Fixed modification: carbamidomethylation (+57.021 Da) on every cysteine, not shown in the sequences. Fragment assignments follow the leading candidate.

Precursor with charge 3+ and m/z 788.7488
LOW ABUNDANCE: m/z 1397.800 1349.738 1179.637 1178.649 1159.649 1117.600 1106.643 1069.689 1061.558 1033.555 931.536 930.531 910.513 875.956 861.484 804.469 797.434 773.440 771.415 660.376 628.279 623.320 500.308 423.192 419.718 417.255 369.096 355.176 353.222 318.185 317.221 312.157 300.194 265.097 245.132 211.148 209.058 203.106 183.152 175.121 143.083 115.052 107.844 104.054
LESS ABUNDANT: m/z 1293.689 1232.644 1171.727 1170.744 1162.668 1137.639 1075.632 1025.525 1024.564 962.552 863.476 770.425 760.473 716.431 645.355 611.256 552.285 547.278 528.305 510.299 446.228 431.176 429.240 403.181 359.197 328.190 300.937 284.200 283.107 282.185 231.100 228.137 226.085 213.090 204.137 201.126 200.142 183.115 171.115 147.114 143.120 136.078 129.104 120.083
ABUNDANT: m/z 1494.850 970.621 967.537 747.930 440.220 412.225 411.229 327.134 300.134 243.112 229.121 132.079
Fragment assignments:
  147.114 y1
  359.197 y3
  446.228 y4
  547.278 y5
  773.440 y7
  910.513 y8
  1024.564 y9
  1137.639 y10
  1397.800 y12
  1494.850 y13
  747.930 y13 2+
  804.469 y14 2+
  861.484 y15 2+
  967.537 y17 2+
  1061.558 y19 2+
  243.112 b2
  300.134 b3
  431.176 b4
  129.104 y1-H2O
  226.085 b2-NH3
  283.107 b3-NH3
  403.181 a4
  327.134 PDN internal
  440.220 PDNI internal
  104.054 immonium M
  120.083 immonium F
Proposed peptide: NQGMPDNIPFILNHLLTSPDK, probability 99%
Molecular formula: C105H166N28O32S
Monoisotopic mass: 2363.1944 Da
Precursor mass error: +12.8 ppm
Share of listed intensity explained: 42%
Bonds covered: 15 of 20
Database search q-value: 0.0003
Source protein: 8-oxo-dGTP diphosphatase (RAK27_05545, A0AAW9JRH2)
Protein positions: 116-136
Protein's organism: Carnobacterium maltaromaticum
Order not fixed by the main ion series: N1-Q2, P5-D6, F10-I11, P19-D20

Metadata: Experimental condition: material: bacterial cells; medium: meat simulation medium; time: exponential growth phase. Peptides were generated by digestion with trypsin. Setup: Q Exactive HF-X, HCD.